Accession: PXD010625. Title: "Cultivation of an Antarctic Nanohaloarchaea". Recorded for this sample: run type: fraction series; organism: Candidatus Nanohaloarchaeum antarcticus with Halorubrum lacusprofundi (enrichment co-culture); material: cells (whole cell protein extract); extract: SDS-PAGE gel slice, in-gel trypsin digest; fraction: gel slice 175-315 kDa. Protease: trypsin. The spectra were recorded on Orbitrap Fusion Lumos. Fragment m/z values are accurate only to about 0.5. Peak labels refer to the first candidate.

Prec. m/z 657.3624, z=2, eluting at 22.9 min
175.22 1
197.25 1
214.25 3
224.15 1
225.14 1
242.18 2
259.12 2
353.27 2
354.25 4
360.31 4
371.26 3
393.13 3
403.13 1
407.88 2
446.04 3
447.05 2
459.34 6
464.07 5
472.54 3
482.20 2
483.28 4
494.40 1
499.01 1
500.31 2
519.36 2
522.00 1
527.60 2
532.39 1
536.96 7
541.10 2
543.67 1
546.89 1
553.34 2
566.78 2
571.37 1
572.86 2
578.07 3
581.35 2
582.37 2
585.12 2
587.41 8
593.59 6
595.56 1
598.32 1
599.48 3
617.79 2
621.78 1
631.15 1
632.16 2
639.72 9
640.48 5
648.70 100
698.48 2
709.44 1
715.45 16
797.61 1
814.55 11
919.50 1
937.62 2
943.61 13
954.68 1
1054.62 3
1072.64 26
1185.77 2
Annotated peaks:
mz,ion
648.70,parent-H2O++
1072.64,y9+
715.45,y6+
943.61,y8+
814.55,y7+
587.41,y5+
536.96,y9++
459.34,y4+
593.59,y10++
483.28,b4-NH3+
360.31,y3+
354.25,b3-NH3+
214.25,a2+
599.48,b5+
472.54,y8++
1054.62,y9-H2O+
371.26,b3+
581.35,b5-H2O+
500.31,b4+
1185.77,y10+
242.18,b2+
Peptide candidates: {"QLEEVQKVNAR": "99%"}
Modifications: none
Chemical formula: C55H96N18O19
Monoisotopic mass: 1312.7099 Da
Backbone bonds with an ion: 8 of 10
Residues the ladder does not order: N9-R11